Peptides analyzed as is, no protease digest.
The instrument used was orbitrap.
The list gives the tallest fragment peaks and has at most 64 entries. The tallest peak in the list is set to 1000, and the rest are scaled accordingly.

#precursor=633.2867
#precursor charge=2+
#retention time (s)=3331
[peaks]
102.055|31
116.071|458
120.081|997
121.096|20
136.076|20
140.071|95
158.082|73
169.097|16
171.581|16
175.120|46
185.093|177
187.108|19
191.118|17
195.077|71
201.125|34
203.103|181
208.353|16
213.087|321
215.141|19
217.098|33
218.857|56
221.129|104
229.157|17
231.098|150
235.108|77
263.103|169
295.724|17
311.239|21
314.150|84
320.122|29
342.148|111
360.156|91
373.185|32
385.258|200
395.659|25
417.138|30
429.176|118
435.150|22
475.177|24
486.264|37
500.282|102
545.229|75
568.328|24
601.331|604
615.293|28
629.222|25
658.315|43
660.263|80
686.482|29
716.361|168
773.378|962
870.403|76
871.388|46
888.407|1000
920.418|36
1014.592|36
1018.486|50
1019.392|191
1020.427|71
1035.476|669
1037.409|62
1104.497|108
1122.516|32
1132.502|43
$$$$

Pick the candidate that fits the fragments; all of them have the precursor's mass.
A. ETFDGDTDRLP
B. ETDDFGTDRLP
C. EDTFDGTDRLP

Candidate A: ETFDGDTDRLP. Matched b and y ions by option: 11 for A, 8 for B and 7 for C.

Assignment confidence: confident, 99%
Marked peaks: 116.071: y(1), 229.157: y(2), 385.258: y(3), 500.282: y(4), 601.331: y(5), 716.361: y(6), 773.378: y(7), 888.407: y(8), 1035.476: y(9), 231.098: b(2), 1037.409: b(9), 870.403: y(8)-H2O, 871.388: y(8)-NH3, 213.087: b(2)-H2O, 360.156: b(3)-H2O, 475.177: b(4)-H2O, 1132.502: b(10)-H2O, 102.055: a(1), 203.103: a(2), 235.108: internal FD-CO, 263.103: internal FD, 320.122: internal FDG, 373.185: internal TDR, 435.150: internal FDGD, 486.264: internal TDRL, 120.081: imm. F